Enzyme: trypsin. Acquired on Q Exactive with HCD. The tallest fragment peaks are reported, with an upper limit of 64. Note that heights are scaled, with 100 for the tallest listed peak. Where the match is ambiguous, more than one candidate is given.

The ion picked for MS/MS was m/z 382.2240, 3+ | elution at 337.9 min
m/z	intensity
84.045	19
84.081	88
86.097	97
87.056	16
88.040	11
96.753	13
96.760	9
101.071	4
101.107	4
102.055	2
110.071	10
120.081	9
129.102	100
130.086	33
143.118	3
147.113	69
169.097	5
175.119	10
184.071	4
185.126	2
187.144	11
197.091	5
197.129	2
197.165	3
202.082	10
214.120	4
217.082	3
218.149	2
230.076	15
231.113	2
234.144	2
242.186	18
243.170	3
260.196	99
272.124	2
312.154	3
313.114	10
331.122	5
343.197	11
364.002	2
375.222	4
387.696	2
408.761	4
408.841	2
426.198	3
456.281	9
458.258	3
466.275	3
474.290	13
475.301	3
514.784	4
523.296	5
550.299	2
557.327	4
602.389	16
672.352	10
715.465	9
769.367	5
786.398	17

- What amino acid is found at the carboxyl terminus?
  Lysine, written K.

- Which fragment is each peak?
  147.113 is y1 +K; 260.196 is y2 +L; 375.222 is y3 +D; 474.290 is y4 +V; 602.389 is y5 +K; 715.465 is y6 +I; 408.761 is y7^2 +T; 466.275 is y8^2 +D; 523.296 is y9^2 +N; 214.120 is b2 +VN; 129.102 is y1-18; 130.086 is y1-17; 242.186 is y2-18; 243.170 is y2-17; 456.281 is y4-18; 514.784 is y9-17^2; 197.091 is b2-17; 202.082 is internal ND-28; 217.082 is internal DT; 230.076 is internal ND; 313.114 is internal NDT-18; 331.122 is internal NDT; 343.197 is internal KVD; 458.258 is internal DTIK; 84.081 is imm. K-17; 86.097 is imm. L/I; 87.056 is imm. N; 88.040 is imm. D; 101.107 is imm. K

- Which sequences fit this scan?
  VNDTIKVDLK
Confidence in the match: near certain, 99%

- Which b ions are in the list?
  b2.

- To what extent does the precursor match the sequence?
  Error in ppm: +0.2 (calculated m/z 382.2239).